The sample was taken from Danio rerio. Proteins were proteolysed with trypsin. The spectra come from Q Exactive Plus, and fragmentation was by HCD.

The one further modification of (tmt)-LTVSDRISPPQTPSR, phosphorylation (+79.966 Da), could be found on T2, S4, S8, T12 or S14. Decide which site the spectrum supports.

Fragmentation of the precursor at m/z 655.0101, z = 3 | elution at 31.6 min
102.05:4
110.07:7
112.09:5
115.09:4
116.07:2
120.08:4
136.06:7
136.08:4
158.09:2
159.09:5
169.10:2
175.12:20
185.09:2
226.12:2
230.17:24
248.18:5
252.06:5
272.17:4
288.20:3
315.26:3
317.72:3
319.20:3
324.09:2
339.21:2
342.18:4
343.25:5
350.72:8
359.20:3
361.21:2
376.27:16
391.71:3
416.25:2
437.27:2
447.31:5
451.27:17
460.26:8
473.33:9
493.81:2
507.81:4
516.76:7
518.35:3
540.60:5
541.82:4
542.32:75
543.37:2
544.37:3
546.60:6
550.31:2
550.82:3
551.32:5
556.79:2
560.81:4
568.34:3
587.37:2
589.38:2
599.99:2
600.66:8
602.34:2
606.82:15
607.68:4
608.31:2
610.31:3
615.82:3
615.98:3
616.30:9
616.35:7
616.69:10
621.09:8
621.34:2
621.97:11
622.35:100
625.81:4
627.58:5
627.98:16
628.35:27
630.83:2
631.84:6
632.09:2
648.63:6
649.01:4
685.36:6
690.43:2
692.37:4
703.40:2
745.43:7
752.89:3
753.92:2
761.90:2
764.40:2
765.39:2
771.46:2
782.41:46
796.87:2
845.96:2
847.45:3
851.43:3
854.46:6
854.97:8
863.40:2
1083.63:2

Position of the modification: S8. Written out: (tmt)-LTVSDRIS(ph)PPQTPSR. Fits S8, not S4: b6++ at 451.27, b7++ at 507.81 and b5 at 745.43. Checked against y7++ at 391.71, y6 at 685.36 and y7 at 782.41: S8 fits, no fit for T12. The site that agrees with b6++ at 451.27, b7++ at 507.81 and b5 at 745.43 is S8 and not T2.

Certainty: 0.99
Annotation:
  112.09 imm R-NH3
  158.09 y1-NH3
  175.12 y1
  185.09 int. PS
  226.12 int. PQ
  230.17 tag ion
  315.26 a1
  342.18 y3-NH3
  343.25 b1
  359.20 y3
  391.71 y7++
  451.27 b6++
  507.81 b7++
  542.32 b8-H3PO4++
  543.37 b3
  560.81 y10-H3PO4++
  608.31 int. PPQTPS
  622.35 p-H3PO4+++
  630.83 b9-H2O++
  649.01 p-H2O+++
  685.36 y6
  703.40 b11-H3PO4++
  745.43 b5
  753.92 b12-H3PO4++
  761.90 y14-H3PO4++
  764.40 y7-H2O
  765.39 y7-NH3
  782.41 y7
  845.96 b14-H3PO4++
  851.43 b13++
  1083.63 b8-H3PO4